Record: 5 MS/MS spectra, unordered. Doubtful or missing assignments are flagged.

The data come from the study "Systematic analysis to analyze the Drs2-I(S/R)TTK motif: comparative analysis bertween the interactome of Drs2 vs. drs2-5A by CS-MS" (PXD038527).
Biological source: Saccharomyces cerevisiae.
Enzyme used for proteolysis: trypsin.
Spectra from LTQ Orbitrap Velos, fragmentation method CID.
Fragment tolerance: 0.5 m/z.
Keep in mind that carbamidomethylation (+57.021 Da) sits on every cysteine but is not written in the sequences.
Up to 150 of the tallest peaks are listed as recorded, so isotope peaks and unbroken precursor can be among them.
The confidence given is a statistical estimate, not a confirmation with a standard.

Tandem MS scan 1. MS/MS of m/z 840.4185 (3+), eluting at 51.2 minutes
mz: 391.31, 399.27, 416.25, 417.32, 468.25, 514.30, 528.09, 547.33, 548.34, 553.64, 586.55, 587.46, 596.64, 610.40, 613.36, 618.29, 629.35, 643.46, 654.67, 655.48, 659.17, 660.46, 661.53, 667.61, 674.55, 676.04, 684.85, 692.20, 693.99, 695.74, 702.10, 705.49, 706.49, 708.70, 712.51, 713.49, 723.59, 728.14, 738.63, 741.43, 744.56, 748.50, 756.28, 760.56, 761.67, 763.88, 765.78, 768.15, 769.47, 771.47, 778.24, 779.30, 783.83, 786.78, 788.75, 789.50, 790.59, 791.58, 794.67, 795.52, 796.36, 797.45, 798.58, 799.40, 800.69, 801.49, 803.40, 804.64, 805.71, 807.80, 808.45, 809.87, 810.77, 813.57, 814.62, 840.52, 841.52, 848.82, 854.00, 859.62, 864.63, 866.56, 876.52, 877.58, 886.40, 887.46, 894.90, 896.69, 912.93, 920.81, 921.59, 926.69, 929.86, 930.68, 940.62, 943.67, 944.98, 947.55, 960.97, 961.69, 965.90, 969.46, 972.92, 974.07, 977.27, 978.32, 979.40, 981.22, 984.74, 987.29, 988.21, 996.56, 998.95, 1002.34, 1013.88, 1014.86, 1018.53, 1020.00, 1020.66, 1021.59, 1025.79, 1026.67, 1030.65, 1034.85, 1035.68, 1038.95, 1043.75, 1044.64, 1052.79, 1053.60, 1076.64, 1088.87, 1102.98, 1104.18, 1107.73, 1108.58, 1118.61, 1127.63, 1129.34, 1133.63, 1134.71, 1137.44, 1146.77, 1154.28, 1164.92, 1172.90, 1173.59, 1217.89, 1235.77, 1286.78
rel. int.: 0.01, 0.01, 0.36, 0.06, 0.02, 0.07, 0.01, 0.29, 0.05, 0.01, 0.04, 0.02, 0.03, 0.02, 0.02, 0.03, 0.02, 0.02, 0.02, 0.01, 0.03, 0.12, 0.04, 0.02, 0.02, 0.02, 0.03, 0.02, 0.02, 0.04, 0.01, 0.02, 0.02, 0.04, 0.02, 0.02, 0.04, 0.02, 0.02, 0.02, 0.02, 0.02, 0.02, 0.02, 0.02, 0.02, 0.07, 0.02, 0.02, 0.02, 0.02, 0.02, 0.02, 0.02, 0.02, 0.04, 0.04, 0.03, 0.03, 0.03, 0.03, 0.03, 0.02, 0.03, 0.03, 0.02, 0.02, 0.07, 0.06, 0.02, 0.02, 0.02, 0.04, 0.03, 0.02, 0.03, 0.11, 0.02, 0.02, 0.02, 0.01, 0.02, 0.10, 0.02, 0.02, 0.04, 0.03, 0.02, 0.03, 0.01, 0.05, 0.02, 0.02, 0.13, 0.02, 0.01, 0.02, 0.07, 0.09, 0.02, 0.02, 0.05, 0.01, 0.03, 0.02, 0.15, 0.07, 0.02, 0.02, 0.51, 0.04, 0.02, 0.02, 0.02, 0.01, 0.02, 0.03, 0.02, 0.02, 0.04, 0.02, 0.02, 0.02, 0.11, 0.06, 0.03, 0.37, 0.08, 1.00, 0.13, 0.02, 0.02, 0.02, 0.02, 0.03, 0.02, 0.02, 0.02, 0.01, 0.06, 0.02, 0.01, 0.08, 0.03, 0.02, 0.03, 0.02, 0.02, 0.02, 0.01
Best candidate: NLSSN(deam)GKLAGTGALTGEASELMPGSR
Assignment confidence: 40%
Lower-ranked matches: another sequence or form (60%)
Annotated peaks:
416.25 → y4
547.33 → y5
660.46 → y6
789.50 → y7
876.52 → y8
947.55 → y9
1076.64 → y10
1133.63 → y11
693.99 → b15++
930.68 → b20++
987.29 → b21++
1052.79 → b22++
797.45 → b8-H2O
978.32 → b21-H2O++
1043.75 → b22-H2O++
417.32 → y4 isotope
548.34 → y5 isotope
661.53 → y6 isotope
798.58 → b8-H2O isotope
877.58 → y8 isotope
1134.71 → y11 isotope

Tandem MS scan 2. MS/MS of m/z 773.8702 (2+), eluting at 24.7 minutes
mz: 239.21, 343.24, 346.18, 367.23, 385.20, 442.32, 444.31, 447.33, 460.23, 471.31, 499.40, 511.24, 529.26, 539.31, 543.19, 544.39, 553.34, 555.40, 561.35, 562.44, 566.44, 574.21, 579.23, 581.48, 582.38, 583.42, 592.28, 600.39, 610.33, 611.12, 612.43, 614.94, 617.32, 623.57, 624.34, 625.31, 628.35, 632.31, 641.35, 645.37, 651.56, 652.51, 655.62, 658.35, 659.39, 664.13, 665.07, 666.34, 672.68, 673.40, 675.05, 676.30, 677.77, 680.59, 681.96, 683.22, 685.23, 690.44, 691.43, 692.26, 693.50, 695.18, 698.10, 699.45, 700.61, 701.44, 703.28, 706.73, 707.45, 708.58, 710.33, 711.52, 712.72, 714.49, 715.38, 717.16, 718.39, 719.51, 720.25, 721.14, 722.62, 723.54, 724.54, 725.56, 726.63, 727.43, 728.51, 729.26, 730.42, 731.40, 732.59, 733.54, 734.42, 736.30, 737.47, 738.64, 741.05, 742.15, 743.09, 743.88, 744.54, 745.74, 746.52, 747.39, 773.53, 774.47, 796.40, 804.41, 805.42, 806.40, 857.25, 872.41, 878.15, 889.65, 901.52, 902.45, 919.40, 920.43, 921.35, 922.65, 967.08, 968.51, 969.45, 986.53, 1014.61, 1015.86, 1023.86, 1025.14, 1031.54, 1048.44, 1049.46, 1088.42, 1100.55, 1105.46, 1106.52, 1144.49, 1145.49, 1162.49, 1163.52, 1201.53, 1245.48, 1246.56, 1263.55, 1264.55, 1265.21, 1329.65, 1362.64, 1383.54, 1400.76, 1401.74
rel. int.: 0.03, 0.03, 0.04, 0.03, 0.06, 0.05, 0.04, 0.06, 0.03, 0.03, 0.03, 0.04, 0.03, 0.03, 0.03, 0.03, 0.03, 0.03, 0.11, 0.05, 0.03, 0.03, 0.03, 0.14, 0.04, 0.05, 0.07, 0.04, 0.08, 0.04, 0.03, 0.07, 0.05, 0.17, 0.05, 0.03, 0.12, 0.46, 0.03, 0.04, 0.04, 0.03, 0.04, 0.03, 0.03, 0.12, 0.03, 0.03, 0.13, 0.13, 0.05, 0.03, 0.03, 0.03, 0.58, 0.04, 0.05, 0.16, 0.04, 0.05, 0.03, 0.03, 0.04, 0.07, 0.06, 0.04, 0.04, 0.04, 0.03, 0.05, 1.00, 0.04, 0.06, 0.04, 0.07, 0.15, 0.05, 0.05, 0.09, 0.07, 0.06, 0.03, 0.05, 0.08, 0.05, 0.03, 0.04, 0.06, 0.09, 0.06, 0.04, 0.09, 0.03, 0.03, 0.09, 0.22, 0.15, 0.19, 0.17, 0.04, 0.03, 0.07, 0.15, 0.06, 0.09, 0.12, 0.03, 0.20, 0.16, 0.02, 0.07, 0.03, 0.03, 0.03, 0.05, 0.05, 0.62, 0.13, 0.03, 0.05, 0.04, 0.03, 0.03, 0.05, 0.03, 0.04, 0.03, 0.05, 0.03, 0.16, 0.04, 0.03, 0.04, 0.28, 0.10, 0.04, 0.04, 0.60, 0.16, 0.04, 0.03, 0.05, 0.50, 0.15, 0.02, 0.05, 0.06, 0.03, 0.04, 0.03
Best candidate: IAVTGGENN(deam)ENTQAK
Assignment confidence: 60%
Lower-ranked matches: IAVTGGEN(deam)NENTQAK (35%)
The site of the modification is ambiguous.
Annotated peaks (first sequence):
346.18 → y3
447.33 → y4
561.35 → y5
690.44 → y6
919.40 → y8
1048.44 → y9
1105.46 → y10
1162.49 → y11
1263.55 → y12
632.31 → y12++
1362.64 → y13
681.96 → y13++
385.20 → b4
442.32 → b5
628.35 → b7
986.53 → b10
1100.55 → b11
1201.53 → b12
1329.65 → b13
1088.42 → y10-NH3
1144.49 → y11-H2O
1245.48 → y12-H2O
1246.56 → y12-NH3
367.23 → b4-H2O
610.33 → b7-H2O
968.51 → b10-H2O
969.45 → b10-NH3
471.31 → a6
562.44 → y5 isotope
691.43 → y6 isotope
920.43 → y8 isotope
1049.46 → y9 isotope
1106.52 → y10 isotope
1163.52 → y11 isotope
1264.55 → y12 isotope

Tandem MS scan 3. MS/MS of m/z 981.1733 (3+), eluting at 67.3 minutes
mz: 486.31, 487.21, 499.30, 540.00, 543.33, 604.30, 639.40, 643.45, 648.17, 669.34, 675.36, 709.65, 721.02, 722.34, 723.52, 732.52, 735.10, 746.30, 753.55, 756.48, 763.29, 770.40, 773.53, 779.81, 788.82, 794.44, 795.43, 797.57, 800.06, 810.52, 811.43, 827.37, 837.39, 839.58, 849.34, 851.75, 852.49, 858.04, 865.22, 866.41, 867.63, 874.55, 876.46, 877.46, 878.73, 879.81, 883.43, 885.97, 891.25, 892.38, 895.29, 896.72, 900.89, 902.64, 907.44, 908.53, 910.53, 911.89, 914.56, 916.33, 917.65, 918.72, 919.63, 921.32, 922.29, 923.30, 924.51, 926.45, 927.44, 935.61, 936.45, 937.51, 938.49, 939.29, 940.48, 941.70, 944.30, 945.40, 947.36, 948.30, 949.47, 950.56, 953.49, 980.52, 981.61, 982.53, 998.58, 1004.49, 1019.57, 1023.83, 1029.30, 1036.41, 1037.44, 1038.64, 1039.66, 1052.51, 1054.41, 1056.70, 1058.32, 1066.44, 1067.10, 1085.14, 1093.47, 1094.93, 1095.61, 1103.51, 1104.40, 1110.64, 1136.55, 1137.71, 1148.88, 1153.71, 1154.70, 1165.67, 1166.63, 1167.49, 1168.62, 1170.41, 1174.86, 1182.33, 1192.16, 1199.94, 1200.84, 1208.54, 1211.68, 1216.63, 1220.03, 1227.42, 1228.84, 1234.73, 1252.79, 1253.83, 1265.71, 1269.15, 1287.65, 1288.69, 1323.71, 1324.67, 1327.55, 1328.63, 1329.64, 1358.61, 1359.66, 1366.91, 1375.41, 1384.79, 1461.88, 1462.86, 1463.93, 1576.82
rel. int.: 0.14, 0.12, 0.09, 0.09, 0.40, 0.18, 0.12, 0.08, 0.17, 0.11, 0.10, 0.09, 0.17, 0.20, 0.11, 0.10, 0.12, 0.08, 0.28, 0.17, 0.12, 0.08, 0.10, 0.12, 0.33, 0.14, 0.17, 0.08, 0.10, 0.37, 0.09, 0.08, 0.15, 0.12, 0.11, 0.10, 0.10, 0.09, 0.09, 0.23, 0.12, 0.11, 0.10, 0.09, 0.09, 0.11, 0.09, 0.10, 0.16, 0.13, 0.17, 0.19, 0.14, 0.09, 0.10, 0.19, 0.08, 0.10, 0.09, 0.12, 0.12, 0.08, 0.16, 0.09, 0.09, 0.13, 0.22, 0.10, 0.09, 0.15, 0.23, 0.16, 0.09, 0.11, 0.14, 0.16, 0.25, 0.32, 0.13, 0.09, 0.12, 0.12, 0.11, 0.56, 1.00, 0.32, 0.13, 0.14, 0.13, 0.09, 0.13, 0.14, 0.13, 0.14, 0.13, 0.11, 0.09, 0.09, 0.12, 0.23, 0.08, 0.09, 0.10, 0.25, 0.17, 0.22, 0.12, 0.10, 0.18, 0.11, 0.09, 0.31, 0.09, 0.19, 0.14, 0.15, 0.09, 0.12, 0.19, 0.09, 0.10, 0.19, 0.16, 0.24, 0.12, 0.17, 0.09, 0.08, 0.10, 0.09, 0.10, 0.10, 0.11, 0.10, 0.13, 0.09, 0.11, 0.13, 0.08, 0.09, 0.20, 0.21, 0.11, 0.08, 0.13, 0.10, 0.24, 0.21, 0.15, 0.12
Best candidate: QLYN(deam)GPVNYDGLQLLVDNNGPLGPTLR
Assignment confidence: 90%
Lower-ranked matches: QLYNGPVN(deam)YDGLQLLVDNNGPLGPTLR (5%)
The site of the modification is ambiguous.
Annotated peaks (first sequence):
486.31 → y4
543.33 → y5
753.55 → y7
810.52 → y8
924.51 → y9
1038.64 → y10
1153.71 → y11
1252.79 → y12
1085.14 → y20++
1211.68 → y23++
1269.15 → y24++
773.53 → b7
1165.67 → b10
732.52 → b13++
1576.82 → b14
788.82 → b14++
895.29 → b16++
1066.44 → b19++
1228.84 → b23++
1234.73 → y12-H2O
811.43 → y8 isotope
1154.70 → y11 isotope
1166.63 → b10 isotope
1253.83 → y12 isotope

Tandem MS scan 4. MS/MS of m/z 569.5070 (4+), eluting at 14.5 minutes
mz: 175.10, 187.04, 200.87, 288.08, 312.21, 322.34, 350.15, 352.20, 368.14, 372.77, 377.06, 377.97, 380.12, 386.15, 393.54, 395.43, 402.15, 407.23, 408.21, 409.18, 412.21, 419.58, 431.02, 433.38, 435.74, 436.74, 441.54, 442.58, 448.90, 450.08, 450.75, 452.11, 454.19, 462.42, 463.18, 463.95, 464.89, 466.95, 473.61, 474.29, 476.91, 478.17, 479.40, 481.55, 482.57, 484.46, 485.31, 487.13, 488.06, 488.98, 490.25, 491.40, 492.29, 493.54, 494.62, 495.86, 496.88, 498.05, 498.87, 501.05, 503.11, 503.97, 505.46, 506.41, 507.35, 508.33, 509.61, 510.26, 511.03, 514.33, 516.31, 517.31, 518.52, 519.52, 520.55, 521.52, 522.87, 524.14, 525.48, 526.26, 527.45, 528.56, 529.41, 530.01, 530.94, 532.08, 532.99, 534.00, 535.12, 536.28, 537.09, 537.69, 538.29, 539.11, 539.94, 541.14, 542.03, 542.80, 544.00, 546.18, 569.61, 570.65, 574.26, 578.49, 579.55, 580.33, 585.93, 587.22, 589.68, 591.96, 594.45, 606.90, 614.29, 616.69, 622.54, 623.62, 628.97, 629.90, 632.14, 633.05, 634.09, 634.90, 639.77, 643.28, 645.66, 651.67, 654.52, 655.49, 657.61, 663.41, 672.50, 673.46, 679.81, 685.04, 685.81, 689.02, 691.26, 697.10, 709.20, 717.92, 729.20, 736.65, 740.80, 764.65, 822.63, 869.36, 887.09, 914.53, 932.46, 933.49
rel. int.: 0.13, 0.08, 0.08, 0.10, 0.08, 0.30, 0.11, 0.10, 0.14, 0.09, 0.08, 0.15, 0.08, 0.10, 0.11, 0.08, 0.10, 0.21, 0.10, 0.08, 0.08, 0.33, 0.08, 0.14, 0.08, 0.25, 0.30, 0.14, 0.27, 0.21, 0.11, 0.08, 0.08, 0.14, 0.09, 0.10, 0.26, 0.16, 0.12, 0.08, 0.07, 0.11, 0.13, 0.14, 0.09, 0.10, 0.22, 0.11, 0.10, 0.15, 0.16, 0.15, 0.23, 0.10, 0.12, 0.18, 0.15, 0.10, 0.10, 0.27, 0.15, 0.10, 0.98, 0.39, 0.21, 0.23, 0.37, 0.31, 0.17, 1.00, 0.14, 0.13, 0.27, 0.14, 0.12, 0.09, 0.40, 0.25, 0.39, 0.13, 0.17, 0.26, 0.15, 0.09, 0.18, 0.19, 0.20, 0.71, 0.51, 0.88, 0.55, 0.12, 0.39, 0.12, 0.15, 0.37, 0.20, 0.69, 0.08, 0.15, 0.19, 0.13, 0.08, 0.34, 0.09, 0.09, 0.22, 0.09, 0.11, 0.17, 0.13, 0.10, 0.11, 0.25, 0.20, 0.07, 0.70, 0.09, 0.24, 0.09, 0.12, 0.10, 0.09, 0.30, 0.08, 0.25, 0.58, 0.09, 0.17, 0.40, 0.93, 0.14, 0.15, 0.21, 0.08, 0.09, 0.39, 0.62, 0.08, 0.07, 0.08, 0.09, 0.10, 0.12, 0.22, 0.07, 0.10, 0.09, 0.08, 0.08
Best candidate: DATSQEN(deam)GQSTQQQQPPHHR
Assignment confidence: 90%
Lower-ranked matches: none
Annotated peaks:
175.10 → y1
312.21 → y2
546.18 → y4
643.28 → y5
514.33 → y8++
578.49 → y9++
628.97 → y10++
419.58 → y10+++
672.50 → y11++
736.65 → y12++
822.63 → y14++
887.09 → y15++
697.10 → y18+++
187.04 → b2
288.08 → b3
503.11 → b5
632.14 → b6
932.46 → b9
510.26 → b10++
689.02 → b13++
663.41 → y17+++ or y11-H2O++
633.05 → b6 isotope

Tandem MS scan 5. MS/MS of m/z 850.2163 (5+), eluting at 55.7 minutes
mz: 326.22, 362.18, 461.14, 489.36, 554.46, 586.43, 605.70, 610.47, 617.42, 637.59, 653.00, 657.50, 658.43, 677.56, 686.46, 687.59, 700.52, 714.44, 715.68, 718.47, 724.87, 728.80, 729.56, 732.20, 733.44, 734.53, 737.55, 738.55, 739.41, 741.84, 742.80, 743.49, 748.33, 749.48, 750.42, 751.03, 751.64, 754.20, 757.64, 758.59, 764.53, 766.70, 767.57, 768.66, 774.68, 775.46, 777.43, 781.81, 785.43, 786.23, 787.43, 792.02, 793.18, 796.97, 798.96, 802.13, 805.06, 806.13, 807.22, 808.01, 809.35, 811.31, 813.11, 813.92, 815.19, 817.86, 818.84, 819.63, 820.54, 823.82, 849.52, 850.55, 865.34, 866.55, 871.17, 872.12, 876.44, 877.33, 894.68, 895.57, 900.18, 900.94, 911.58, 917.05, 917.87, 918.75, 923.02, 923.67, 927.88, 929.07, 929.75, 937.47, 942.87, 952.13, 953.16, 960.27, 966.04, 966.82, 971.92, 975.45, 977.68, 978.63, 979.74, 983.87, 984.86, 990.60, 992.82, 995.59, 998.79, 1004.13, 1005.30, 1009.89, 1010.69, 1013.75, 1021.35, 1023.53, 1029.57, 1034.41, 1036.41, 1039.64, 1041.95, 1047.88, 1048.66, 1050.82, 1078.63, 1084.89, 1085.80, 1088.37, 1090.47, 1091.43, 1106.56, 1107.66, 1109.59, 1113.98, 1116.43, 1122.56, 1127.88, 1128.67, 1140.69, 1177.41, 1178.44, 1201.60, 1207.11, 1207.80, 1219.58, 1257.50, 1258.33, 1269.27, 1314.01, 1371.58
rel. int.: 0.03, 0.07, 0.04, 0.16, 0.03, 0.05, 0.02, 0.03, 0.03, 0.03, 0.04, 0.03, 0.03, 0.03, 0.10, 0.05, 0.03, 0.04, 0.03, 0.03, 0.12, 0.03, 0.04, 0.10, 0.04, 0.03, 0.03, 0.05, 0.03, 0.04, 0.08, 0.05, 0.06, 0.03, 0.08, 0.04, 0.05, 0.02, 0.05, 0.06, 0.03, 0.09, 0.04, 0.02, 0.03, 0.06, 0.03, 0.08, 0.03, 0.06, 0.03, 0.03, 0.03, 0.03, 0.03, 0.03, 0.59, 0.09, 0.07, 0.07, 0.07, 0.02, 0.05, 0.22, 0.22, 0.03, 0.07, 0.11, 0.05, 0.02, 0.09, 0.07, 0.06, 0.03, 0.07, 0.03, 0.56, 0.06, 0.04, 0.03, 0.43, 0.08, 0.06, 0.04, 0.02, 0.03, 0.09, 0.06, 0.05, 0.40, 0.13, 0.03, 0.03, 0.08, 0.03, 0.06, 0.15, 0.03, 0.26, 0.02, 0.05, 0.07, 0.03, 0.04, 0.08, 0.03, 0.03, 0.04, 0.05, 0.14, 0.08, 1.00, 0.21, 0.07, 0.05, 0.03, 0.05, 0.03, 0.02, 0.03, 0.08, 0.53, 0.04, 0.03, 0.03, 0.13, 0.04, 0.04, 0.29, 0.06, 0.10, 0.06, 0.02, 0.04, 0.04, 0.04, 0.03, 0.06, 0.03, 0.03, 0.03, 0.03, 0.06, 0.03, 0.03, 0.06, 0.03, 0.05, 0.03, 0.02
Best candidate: IVTEDCFLQIDQSAITGESLAVDKHYGDQ(deam)TFSSSTVKR
Assignment confidence: 55%
Lower-ranked matches: IVTEDCFLQIDQSAITGESLAVDKHYGDQTFSSSTVKR with an M+1 precursor (10%); another sequence or form (35%)
Deamidation and a 13C precursor both add about 1 Da.
Annotated peaks (first sequence):
911.58 → y8
805.06 → y22+++
876.44 → y24+++
900.18 → y25+++
971.92 → y27+++
1047.88 → y29+++
865.34 → b7
1106.56 → b9
1219.58 → b10
929.07 → y16++ or y26+++
1107.66 → b9 isotope